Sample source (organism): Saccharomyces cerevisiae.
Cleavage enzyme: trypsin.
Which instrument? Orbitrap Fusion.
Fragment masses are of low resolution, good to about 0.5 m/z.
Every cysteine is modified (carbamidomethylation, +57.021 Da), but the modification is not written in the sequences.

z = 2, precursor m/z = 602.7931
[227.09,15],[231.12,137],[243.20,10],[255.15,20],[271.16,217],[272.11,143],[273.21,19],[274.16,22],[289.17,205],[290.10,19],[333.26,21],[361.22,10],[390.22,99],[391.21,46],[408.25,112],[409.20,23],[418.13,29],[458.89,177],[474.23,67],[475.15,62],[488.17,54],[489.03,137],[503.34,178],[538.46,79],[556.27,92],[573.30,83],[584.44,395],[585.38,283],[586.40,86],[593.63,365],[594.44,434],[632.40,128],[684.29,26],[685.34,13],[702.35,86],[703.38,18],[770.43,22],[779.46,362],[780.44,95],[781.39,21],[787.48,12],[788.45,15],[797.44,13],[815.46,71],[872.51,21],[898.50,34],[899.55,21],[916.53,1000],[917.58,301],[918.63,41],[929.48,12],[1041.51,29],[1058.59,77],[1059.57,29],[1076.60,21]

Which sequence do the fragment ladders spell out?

The precursor at m/z 602.7931, charge 2+, has a neutral mass of 1203.572 Da.

Series: y; read from: C-terminus; start: water plus a proton (19.018):
y ion 333.26: +314.24 = possibly K/Q + W (order not shown)
y ion 390.22: +56.96 = G
y ion 503.34: +113.12 = L/I
y ion 632.40: +129.06 = E
y ion 779.46: +147.06 = F
y ion 916.53: +137.07 = H
From the last y ion to the intact peptide (MH+): 288.05 = possibly C(+57.02) + K/Q (order not shown)

Start at 1.007 (a proton) and follow the b series from the N-terminus:
b2 289.17: +288.16 = possibly C(+57.02) + K/Q (order not shown)
b4 573.30: +284.13 = possibly F + H, or H + M(+15.99), or K/Q + R (order not shown)
b5 702.35: +129.05 = E
b6 815.46: +113.11 = L/I
b7 872.51: +57.05 = G
b8 929.48: +56.97 = G
b9 1058.59: +129.11 = E
Spacing between the final b ion and MH+ minus water: 127.98 = K/Q

That gives <288.16>HFELGGE(K/Q); these steps do not settle the rest. Read L as L or I.

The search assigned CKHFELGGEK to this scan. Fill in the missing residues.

Gap 288.16 -> C[Carbamidomethyl]K (288.126)
Peptide mass: 1203.571 Da (calculated).

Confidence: 98%
Fragment ions: {"b2-H2O": 271.16, "b2": 289.17, "y3": 333.26, "y4": 390.22, "b3-H2O": 408.25, "y8++": 458.89, "y5": 503.34, "b4-NH3": 556.27, "b4": 573.30, "parent-H2O++": 593.63, "y6": 632.40, "b5-H2O": 684.29, "b5": 702.35, "b5 M+1": 703.38, "y7": 779.46, "y7 M+1": 780.44, "b6-H2O": 797.44, "b6": 815.46, "b7": 872.51, "y8-H2O": 898.50, "y8": 916.53, "y8 M+1": 917.58, "b8": 929.48, "b9-NH3": 1041.51, "b9": 1058.59, "b9 M+1": 1059.57}